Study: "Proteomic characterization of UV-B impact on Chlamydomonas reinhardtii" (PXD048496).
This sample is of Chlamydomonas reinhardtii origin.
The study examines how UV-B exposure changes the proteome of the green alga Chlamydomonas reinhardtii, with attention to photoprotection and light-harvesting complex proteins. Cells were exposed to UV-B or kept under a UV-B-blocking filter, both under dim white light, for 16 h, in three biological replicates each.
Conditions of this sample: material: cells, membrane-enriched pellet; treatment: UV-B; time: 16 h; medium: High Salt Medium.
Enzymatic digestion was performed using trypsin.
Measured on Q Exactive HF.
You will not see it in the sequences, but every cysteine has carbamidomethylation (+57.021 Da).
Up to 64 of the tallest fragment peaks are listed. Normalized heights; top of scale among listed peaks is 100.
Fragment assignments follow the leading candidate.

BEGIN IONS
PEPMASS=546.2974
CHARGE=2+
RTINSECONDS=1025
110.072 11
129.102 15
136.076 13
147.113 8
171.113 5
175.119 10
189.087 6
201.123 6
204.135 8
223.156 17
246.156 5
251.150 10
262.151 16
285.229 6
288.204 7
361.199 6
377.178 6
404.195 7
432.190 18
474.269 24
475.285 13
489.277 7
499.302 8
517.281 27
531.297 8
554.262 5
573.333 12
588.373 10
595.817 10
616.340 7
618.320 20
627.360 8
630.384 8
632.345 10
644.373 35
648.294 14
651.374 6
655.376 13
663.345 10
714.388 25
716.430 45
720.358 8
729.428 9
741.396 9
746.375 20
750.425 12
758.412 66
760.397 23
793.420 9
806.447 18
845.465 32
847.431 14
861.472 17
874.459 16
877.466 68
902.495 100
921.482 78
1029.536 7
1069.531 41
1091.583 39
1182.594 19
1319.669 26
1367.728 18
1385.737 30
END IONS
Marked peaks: 175.12 -> y1; 246.16 -> y2; 474.27 -> y4; 573.33 -> y5; 644.37 -> y6; 758.41 -> y7; 921.48 -> y8; 171.11 -> b2; 618.32 -> b6; 741.40 -> y7-NH3; 1091.58 -> precursor; 136.08 -> immonium Y
Potential peptides:
1. AVYNAVVEAR 99%
Calculated mass: 1090.5771 Da | Backbone bonds with an ion: 7 of 9 | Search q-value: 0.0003 | Protein match: Dehydrogenase E1 component domain-containing protein (CHLRE_12g539900v5, A0A2K3D6Z2) | Protein positions: 336-345 | Observed mass: 1090.580 Da | Residues the ladder does not order: A1-V2, V7-E8